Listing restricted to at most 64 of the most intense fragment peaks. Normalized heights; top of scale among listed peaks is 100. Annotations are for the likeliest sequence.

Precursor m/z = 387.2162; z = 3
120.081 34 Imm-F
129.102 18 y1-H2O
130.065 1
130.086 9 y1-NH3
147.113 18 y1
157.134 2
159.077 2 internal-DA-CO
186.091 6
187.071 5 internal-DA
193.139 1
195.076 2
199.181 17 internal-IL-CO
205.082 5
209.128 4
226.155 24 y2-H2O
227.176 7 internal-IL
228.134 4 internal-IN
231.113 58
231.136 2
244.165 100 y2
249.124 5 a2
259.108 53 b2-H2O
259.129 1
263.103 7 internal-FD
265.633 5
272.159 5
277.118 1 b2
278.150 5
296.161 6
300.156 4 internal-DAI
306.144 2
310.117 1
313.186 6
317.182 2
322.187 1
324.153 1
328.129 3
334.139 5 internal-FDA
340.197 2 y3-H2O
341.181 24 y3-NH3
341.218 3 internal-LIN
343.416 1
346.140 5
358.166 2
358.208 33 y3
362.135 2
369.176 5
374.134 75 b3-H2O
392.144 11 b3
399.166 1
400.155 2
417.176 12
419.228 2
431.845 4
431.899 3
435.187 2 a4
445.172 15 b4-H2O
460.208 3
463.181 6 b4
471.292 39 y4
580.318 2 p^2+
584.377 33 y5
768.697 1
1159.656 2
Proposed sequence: EFDAILINPK
Reliability: confident
Next best: none
Mass error: -1.5 ppm
Measured neutral mass: 1158.627 Da

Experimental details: Sample origin: Homo sapiens. The peptides result from digestion with trypsin. Frag. method: HCD.